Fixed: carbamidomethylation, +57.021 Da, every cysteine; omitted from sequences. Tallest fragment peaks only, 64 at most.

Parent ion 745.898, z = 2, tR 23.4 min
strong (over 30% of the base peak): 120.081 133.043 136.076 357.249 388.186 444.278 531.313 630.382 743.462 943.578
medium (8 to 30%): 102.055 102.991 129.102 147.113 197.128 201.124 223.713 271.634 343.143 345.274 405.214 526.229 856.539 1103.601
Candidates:
1. [-17.0265]-QYLCSLLVSSPLK | very strong
Chemical formula: C68H111N15O20S | Share of listed intensity explained: 77% | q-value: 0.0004 | Precursor neutral mass: 1489.781 Da
Labelled peaks:
129.102  y1-H2O+
133.043  imm(C(cam))
136.076  imm(Y)
147.113  y1+
201.124  internal SL
357.249  y3+
388.186  b3+
444.278  y4+
531.313  y5+
630.382  y6+
743.462  y7+
856.539  y8+
943.578  y9+
1103.601  y10+

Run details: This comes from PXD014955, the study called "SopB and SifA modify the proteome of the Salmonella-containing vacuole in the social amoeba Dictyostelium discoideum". Species listed for the study: Dictyostelium discoideum and Salmonella enterica subsp. enterica serovar Typhimurium str. 14028S. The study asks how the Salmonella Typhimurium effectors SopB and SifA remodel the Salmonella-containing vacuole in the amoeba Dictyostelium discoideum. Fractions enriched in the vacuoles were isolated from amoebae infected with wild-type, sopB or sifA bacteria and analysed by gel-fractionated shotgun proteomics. Sample details: fraction: gel slice 3. Proteolytic enzyme: trypsin. Fragmentation by HCD; spectra measured on Q Exactive.